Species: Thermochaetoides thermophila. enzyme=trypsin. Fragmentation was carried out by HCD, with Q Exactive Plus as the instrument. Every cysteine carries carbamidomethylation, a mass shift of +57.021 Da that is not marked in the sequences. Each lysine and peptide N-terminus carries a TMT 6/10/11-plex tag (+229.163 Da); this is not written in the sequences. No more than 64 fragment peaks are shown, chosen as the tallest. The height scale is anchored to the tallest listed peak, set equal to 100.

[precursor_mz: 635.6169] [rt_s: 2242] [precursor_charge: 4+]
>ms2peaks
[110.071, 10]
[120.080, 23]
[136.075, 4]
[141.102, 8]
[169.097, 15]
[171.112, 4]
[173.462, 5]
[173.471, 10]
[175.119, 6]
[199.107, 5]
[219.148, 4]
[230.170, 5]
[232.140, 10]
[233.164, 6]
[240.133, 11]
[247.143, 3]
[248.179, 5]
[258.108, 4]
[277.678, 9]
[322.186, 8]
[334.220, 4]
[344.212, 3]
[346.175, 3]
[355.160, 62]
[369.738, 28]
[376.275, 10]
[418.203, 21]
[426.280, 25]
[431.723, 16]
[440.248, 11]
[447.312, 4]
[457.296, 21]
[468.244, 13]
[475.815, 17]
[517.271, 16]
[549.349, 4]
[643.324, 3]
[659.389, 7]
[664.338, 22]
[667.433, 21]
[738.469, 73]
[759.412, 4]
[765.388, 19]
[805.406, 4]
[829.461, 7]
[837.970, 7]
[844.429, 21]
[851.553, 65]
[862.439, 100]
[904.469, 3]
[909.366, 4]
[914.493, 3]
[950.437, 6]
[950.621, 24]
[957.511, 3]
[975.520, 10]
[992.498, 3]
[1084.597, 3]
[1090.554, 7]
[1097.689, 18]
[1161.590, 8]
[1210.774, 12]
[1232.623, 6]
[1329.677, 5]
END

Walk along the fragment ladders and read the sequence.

Precursor m/z = 635.6169, charge = 4+, neutral mass = 2538.438 Da.

The y ladder begins at 19.018 (water plus a proton) and is read from the C-terminus:
y1 175.119: +156.101 = R
y2 232.140: +57.021 = G
y? 418.203: +186.063 = possibly W, or A + D, or E + G
y? 517.271: +99.068 = V
y? 664.338: +147.067 = F
y? 765.388: +101.050 = T
y? 862.439: +97.051 = P
y? 975.520: +113.081 = L/I
y? 1090.554: +115.034 = D
y? 1161.590: +71.036 = A
y? 1232.623: +71.033 = A
y? 1329.677: +97.054 = P
From the final y ion to the whole peptide (MH+): 1209.77 = a gap (residues unknown)

The b ladder begins at 1.007 (a proton) and is read from the N-terminus:
b1 344.212: +343.205 = N with the terminal +229.16
b2 457.296: +113.084 = L/I
b4 667.433: +210.137 = possibly L/I + P
b5 738.469: +71.036 = A
b6 851.553: +113.084 = L/I
b7 950.621: +99.068 = V
b8 1097.689: +147.068 = F
b9 1210.774: +113.085 = L/I

Partial sequence: NL[gap 210.137]ALVFLPAADLPTFV[gap 186.063]GR. L = Leu or Ile.

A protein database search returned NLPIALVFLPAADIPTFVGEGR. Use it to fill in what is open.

PI weighs 210.137, for the gap of 210.137.
GE weighs 186.064, for the gap of 186.063.
Total: 2538.441 Da calculated, 2538.438 Da from the precursor.

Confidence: 0.99
Fragment ions: 175.119 is y1, 232.140 is y2, 418.203 is y4, 517.271 is y5, 664.338 is y6, 765.388 is y7, 862.439 is y8, 431.723 is y8^2+, 975.520 is y9, 1090.554 is y10, 1161.590 is y11, 1232.623 is y12, 1329.677 is y13, 344.212 is b1, 457.296 is b2, 667.433 is b4, 738.469 is b5, 851.553 is b6, 950.621 is b7, 1097.689 is b8, 1210.774 is b9, 844.429 is y8-H2O, 957.511 is y9-H2O, 141.102 is int(PA-CO), 169.097 is int(PA), 171.112 is int(PT-CO), 199.107 is int(PT), 219.148 is int(VF-CO), 240.133 is int(PAA), 247.143 is int(VF), 258.108 is int(AAD), 346.175 is int(PTF), 355.160 is int(PAAD), 468.244 is int(PAADI), 120.080 is immonium F, 230.170 is cleaved tag